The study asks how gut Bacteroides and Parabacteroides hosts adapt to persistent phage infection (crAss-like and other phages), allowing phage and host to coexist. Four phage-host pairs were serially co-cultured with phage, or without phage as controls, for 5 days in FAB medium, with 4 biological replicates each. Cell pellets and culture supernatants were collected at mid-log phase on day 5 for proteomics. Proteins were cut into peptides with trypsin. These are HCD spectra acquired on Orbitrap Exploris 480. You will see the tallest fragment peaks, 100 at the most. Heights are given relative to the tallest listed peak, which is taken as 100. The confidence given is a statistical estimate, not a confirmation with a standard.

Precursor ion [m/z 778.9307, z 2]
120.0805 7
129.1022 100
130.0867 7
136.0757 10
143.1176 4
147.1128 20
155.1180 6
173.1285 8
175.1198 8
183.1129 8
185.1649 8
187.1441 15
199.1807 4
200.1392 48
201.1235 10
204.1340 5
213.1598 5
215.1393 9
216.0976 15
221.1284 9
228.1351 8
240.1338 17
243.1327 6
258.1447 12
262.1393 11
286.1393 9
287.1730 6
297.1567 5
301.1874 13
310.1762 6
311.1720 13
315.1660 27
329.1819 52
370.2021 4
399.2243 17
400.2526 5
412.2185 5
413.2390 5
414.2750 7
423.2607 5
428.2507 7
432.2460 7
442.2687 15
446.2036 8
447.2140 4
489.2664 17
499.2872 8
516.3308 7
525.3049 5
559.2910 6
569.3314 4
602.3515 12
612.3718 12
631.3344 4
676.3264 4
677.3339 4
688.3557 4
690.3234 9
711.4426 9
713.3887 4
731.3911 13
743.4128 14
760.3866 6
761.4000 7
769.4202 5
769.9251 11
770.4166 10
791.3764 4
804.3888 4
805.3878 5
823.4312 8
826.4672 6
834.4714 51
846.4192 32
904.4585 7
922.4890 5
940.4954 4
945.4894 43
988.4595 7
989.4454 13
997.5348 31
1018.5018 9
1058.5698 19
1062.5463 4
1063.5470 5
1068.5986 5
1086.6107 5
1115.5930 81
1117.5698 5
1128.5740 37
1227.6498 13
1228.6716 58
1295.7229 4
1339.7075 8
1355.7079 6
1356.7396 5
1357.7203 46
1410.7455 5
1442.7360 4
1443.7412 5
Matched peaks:
129.10	y1-18
130.09	y1-17
147.11	y1
183.11	b2-17
185.16	internal LV-28
200.14	b2
213.16	internal LV
215.14	internal EL-28
228.14	internal LGG
243.13	internal EL
262.14	y2
286.14	internal GLD
301.19	a3
311.17	b3-18
329.18	b3
413.24	internal ELGL
432.25	y4
442.27	b4
489.27	y5
499.29	b5
602.35	y6
612.37	b6
711.44	b7
713.39	y7-18
731.39	y7
743.41	y14(2+)
769.93	parent-18(2+)
770.42	parent-17(2+)
826.47	b8
846.42	y8
945.49	y9
1058.57	y10
1068.60	b10
1115.59	y11
1228.67	y12
1295.72	b13
1339.71	y13-18
1357.72	y13
1410.75	b14
Proposed peptides: {"AKELGLVDELGGLDK": "very likely, 90%", "AKELGLVDELGGIDK": "long shot, 10%"}
The I/L forms fit the peaks equally well.
Theoretical neutral mass: 1555.8457 Da | Intensity explained: 59% | Bonds covered: 13 of 14 | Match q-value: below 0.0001 | Residues the ladder does not order: G12-L13
Probable co-eluting peptide: ISGAVMYPNTVLYK, charge 2, m/z 778.41; its peaks: b2 201.12, b3 258.14, y2 310.18, y3 423.26, b5 428.25, b6 559.29, y7 834.47, y8 997.53, y9 1128.57, y10 1227.65, y12 1355.71, y13 1442.74